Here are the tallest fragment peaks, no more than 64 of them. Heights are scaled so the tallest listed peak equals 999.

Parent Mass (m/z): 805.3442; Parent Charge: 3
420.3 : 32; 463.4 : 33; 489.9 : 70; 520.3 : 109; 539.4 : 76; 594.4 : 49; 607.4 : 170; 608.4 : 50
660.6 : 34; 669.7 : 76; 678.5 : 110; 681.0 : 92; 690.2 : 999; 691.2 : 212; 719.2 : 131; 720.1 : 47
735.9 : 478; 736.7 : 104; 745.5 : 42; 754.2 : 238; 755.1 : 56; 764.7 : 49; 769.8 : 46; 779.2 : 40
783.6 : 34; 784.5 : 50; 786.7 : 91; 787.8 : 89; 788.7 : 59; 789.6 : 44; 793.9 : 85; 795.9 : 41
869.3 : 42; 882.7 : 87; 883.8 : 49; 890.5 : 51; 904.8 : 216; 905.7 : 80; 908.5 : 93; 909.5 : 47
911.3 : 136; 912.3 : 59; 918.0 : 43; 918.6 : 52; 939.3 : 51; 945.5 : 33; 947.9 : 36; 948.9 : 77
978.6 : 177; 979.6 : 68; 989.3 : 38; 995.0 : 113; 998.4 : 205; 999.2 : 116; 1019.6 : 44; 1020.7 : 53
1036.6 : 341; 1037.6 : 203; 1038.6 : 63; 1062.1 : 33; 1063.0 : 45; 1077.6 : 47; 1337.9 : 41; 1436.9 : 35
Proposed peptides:
#1 GSFQC[Propionamide]GPC[Carbamidomethyl]QPGFVGDQASGC[Carbamidomethyl]QR: fairly confident, 90%
Modifications: propionamide on C5, carbamidomethylation on C8 and carbamidomethylation on C20; Calculated mass: 2412.9998 Da; Error: +4.5 ppm; Intensity explained: 59%; Backbone bonds with an ion: 12 of 21; Source protein: Cartilage oligomeric matrix protein (COMP, P49747); Protein's organism: Homo sapiens
Peak assignments:
420.3 : 32 b4; 463.4 : 33 y3; 489.9 : 70 y9²⁺; 520.3 : 109 y4; 539.4 : 76 y10²⁺; 594.4 : 49 b5; 607.4 : 170 y5; 608.4 : 50 y5 isotope
660.6 : 34 ?; 669.7 : 76 ?; 678.5 : 110 y6; 681.0 : 92 y13-H2O²⁺; 690.2 : 999 y13²⁺; 691.2 : 212 ?; 719.2 : 131 b13²⁺; 720.1 : 47 ?
735.9 : 478 ?; 736.7 : 104 ?; 745.5 : 42 ?; 754.2 : 238 y14²⁺; 755.1 : 56 ?; 764.7 : 49 ?; 769.8 : 46 ?; 779.2 : 40 ?
783.6 : 34 ?; 784.5 : 50 ?; 786.7 : 91 ?; 787.8 : 89 ?; 788.7 : 59 ?; 789.6 : 44 ?; 793.9 : 85 ?; 795.9 : 41 ?
869.3 : 42 ?; 882.7 : 87 y16²⁺; 883.8 : 49 ?; 890.5 : 51 b8-H2O; 904.8 : 216 b17²⁺; 905.7 : 80 ?; 908.5 : 93 b8; 909.5 : 47 b8 isotope
911.3 : 136 y17²⁺; 912.3 : 59 ?; 918.0 : 43 ?; 918.6 : 52 ?; 939.3 : 51 ?; 945.5 : 33 ?; 947.9 : 36 ?; 948.9 : 77 ?
978.6 : 177 y9; 979.6 : 68 y9 isotope; 989.3 : 38 ?; 995.0 : 113 ?; 998.4 : 205 y18²⁺; 999.2 : 116 ?; 1019.6 : 44 ?; 1020.7 : 53 ?
1036.6 : 341 b9; 1037.6 : 203 b9 isotope; 1038.6 : 63 ?; 1062.1 : 33 y19²⁺; 1063.0 : 45 ?; 1077.6 : 47 y10; 1337.9 : 41 ?; 1436.9 : 35 b13

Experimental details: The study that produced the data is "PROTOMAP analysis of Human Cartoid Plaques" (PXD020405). Sample from Homo sapiens. The sample: material: carotid atherosclerotic plaque tissue; clinical group: carotid atherosclerosis; method: SDS-PAGE in-gel tryptic digest, label-free LC-MS/MS; fraction: gel band 5. Cleaved with trypsin. Precursor fragmentation: CID. Fragment m/z values are accurate only to about 0.5.